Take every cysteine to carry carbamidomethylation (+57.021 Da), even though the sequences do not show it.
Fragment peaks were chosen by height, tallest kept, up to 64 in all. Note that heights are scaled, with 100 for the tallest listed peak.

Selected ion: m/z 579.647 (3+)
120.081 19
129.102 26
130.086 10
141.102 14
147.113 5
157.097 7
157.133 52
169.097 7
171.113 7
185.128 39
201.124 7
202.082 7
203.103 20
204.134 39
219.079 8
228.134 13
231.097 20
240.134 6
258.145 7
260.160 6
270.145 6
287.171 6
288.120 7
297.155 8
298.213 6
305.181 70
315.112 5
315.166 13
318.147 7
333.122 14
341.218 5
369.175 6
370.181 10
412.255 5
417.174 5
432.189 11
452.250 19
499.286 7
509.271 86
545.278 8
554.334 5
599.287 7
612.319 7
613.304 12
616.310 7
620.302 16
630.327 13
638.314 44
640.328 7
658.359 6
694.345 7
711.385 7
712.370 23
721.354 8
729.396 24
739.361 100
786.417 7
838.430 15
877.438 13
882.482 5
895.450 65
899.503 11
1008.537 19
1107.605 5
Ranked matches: unknown
Neutral mass: 1735.919 Da

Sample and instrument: Experimental condition: method: data-dependent acquisition. The sample was digested using trypsin. Which fragmentation method? HCD.